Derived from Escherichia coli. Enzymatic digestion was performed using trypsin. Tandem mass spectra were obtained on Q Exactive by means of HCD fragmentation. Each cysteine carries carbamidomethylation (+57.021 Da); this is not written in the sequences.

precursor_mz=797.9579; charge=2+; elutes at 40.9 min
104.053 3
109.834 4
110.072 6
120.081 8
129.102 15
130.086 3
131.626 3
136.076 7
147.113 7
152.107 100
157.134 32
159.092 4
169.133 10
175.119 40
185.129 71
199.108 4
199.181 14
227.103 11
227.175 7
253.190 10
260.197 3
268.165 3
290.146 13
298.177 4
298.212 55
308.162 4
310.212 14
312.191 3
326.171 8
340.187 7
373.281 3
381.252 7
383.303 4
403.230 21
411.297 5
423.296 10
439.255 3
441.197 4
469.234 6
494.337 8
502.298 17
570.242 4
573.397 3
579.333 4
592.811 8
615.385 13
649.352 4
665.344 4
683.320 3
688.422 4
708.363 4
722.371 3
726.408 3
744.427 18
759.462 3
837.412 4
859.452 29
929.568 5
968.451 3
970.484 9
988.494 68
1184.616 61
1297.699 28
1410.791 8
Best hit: ALLLK(+68.03)EDEIVIDR (very strong, 99%)
Mods: crotonylation on K5; Theoretical neutral mass: 1593.8978 Da; Precursor mass error: +2.2 ppm; Bonds covered: 11 of 12; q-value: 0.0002; Source protein: Phosphoenolpyruvate-protein phosphotransferase (ptsI, P08839); Neutral mass: 1593.901 Da; Stretches of unproven order: A1-L2
Explained peaks: 185.129 -> b2, 988.494 -> y8, 1184.616 -> y9, 298.212 -> b3, 175.119 -> y1, 157.134 -> a2, 859.452 -> y7, 1297.699 -> y10, 403.230 -> y3, 744.427 -> y6, 502.298 -> y4, 199.181 -> LL-CO internal, 310.212 -> LK(+68.03) internal, 615.385 -> y5, 290.146 -> y2, 423.296 -> LLK(+68.03) internal, 970.484 -> y8-H2O, 1410.791 -> y11, 592.811 -> y9++, 326.171 -> K(+68.03)E internal, 227.175 -> LL internal, 411.297 -> b4, 298.177 -> K(+68.03)E-CO internal, 383.303 -> a4, 649.352 -> y10++, 570.242 -> K(+68.03)EDE internal, 441.197 -> K(+68.03)ED internal, 308.162 -> K(+68.03)E-H2O internal, 726.408 -> y6-H2O, 439.255 -> LK(+68.03)E internal